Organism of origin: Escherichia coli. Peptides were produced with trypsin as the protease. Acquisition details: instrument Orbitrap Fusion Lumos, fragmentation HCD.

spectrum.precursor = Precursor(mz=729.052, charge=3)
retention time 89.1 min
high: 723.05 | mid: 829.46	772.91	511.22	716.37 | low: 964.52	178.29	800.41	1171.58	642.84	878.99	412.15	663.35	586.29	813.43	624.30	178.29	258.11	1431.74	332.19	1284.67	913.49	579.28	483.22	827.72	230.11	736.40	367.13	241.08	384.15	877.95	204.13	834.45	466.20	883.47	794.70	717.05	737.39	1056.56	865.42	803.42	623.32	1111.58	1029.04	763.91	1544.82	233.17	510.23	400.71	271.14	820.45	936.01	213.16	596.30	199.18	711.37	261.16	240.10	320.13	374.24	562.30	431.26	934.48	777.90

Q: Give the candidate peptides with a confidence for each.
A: QEGNVILFIDE[Methyl]LHTMVGAGK (prob. 0.90)

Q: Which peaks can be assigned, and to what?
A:
204.13	y2
332.19	y4
431.26	y5
562.30	y6
663.35	y7
800.41	y8
400.71	y8^2+
913.49	y9
1056.56	y10
1171.58	y11
586.29	y11^2+
1284.67	y12
642.84	y12^2+
1431.74	y13
716.37	y13^2+
1544.82	y14
772.91	y14^2+
829.46	y15^2+
878.99	y16^2+
936.01	y17^2+
964.52	y18^2+
1029.04	y19^2+
258.11	b2
877.95	b15^2+
763.91	y14-H2O^2+
820.45	y15-H2O^2+
240.10	b2-H2O
241.08	b2-NH3
412.15	b4-NH3
510.23	b5-H2O
511.22	b5-NH3
623.32	b6-H2O
624.30	b6-NH3
736.40	b7-H2O
737.39	b7-NH3
883.47	b8-H2O
1111.58	b10-H2O
803.42	b14-H2O^2+
230.11	a2
723.05	parent-H2O^3+
213.16	int(VI)
233.17	int(LF-CO)
261.16	int(LF)
271.14	int(GNV)
374.24	int(ILF)

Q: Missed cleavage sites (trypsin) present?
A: No site was missed.